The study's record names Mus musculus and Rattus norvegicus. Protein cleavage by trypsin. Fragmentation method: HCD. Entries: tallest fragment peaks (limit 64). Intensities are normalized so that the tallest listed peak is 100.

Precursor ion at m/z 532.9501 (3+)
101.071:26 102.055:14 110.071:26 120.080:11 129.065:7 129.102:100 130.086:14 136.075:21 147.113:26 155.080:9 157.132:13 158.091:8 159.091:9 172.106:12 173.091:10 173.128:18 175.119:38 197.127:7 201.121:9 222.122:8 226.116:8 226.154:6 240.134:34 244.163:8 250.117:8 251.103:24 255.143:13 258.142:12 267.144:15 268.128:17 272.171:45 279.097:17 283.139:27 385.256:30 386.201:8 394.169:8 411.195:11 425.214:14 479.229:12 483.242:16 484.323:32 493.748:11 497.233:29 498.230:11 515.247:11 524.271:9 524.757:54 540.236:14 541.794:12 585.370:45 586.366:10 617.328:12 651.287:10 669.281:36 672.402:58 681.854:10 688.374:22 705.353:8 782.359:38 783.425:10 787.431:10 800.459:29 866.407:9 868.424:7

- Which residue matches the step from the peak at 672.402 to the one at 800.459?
  Measured gap 128.057 versus residue mass 128.059: a match to glutamine (Q).

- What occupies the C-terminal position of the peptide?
  The residue is arginine (R).

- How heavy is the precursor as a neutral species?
  That works out to 1595.828 Da: (m/z − 1.00728) × 3.

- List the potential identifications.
  EKEGAPGQQSTVLPR
Assignment confidence: secure

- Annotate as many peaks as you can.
  101.071 immonium Q, 102.055 a1, 158.091 y1-NH3, 175.119 y1, 226.116 internal GAP, 240.134 b2-H2O, 255.143 y2-NH3, 258.142 b2, 272.171 y2, 283.139 internal PGQ, 385.256 y3, 386.201 internal KEGA, 411.195 internal PGQQ, 484.323 y4, 497.233 b5-H2O, 498.230 internal PGQQS, 515.247 b5, 541.794 y10++, 585.370 y5, 586.366 y5 iso1, 672.402 y6, 783.425 y7-NH3, 800.459 y7